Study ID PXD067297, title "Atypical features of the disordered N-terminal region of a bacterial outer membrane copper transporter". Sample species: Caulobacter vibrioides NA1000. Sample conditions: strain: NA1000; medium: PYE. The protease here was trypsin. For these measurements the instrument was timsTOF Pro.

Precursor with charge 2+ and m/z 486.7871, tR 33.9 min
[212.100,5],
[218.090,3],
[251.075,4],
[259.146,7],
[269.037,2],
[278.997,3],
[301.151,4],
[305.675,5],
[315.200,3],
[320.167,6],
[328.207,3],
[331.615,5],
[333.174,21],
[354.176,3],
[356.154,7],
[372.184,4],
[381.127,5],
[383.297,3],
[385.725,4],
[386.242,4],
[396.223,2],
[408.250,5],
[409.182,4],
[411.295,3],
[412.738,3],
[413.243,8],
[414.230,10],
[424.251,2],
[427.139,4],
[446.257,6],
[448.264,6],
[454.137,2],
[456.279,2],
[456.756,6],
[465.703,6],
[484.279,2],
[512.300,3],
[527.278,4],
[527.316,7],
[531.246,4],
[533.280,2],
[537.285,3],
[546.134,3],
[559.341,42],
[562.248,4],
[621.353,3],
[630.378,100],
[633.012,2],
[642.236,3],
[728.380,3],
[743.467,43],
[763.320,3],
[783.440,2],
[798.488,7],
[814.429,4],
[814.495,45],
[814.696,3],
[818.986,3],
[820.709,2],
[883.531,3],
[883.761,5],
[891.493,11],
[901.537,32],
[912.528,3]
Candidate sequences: {"ASALALIGEK": 0.99}
Modified residues: none; Chemical formula: C43H77N11O14; Mass error: -5.6 ppm; Explained intensity: 61%; Backbone bonds with an ion: 7 of 9; Protein: Sensor protein FixL (fixL, A0A0H3C7U2); Observed mass: 971.560 Da; Termini: one end was not made by the enzyme; Order taken from the database: G8-K10
Peak assignments:
[212.100,5] "b3-H2O",
[218.090,3] "none",
[251.075,4] "none",
[259.146,7] "none",
[269.037,2] "none",
[278.997,3] "none",
[301.151,4] "none",
[305.675,5] "none",
[315.200,3] "none",
[320.167,6] "none",
[328.207,3] "none",
[331.615,5] "none",
[333.174,21] "y3",
[354.176,3] "none",
[356.154,7] "none",
[372.184,4] "none",
[381.127,5] "none",
[383.297,3] "none",
[385.725,4] "none",
[386.242,4] "none",
[396.223,2] "b5-H2O",
[408.250,5] "none",
[409.182,4] "none",
[411.295,3] "internal LALI",
[412.738,3] "none",
[413.243,8] "none",
[414.230,10] "b5",
[424.251,2] "none",
[427.139,4] "none",
[446.257,6] "y4",
[448.264,6] "none",
[454.137,2] "none",
[456.279,2] "none",
[456.756,6] "none",
[465.703,6] "none",
[484.279,2] "none",
[512.300,3] "none",
[527.278,4] "none",
[527.316,7] "b6",
[531.246,4] "none",
[533.280,2] "none",
[537.285,3] "none",
[546.134,3] "none",
[559.341,42] "y5",
[562.248,4] "none",
[621.353,3] "none",
[630.378,100] "y6",
[633.012,2] "none",
[642.236,3] "none",
[728.380,3] "none",
[743.467,43] "y7",
[763.320,3] "none",
[783.440,2] "none",
[798.488,7] "none",
[814.429,4] "none",
[814.495,45] "y8",
[814.696,3] "none",
[818.986,3] "none",
[820.709,2] "none",
[883.531,3] "y9-H2O",
[883.761,5] "none",
[891.493,11] "none",
[901.537,32] "y9",
[912.528,3] "none"